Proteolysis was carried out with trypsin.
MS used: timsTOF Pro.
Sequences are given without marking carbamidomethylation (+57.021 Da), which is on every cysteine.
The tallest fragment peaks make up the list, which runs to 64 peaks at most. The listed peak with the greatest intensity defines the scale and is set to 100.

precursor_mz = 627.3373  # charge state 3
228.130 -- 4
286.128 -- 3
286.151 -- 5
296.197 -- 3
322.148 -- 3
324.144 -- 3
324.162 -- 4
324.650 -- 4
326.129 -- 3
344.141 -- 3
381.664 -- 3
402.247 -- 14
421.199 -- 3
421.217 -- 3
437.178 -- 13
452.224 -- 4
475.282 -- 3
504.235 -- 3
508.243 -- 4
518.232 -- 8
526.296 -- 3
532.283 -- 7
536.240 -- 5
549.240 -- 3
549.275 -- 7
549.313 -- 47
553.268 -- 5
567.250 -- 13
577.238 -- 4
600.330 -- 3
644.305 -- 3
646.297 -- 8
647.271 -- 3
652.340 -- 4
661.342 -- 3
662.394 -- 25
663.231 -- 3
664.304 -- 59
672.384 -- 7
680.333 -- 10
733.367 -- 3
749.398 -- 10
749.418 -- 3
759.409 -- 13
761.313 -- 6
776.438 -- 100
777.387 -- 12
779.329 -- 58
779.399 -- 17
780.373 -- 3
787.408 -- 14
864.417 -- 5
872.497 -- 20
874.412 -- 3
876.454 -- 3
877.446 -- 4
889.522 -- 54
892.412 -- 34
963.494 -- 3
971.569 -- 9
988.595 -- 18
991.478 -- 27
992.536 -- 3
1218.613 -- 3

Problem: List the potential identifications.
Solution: DPHSVQDIVLNLFVQR (secure)

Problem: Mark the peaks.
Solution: {"y_3": 402.247, "y_4": 549.313, "y_5": 662.394, "y_6": 776.438, "y_7": 889.522, "y_8": 988.595, "b_4": 437.178, "b_5": 536.240, "b_6": 664.304, "b_7": 779.329, "b_8": 892.412, "b_9": 991.478, "b_11": 1218.613, "y_2-NH3": 286.151, "y_4-NH3": 532.283, "y_6-NH3": 759.409, "y_7-NH3": 872.497, "y_8-NH3": 971.569, "b_5-H2O": 518.232, "b_6-H2O": 646.297, "b_6-NH3": 647.271, "b_6-NH3++": 324.144, "b_7-H2O": 761.313, "b_8-H2O": 874.412, "a_3": 322.148, "a_8": 864.417, "int. PHSV": 421.217, "int. HSVQ": 452.224, "int. PHSVQ": 549.275}

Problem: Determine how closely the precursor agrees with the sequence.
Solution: With a calculated m/z of 627.3390, the error comes to -2.7 ppm.

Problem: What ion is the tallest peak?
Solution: The peak at m/z 776.438 is the ion y_6, which here means the last 6 residues (NLFVQR), charge 1+.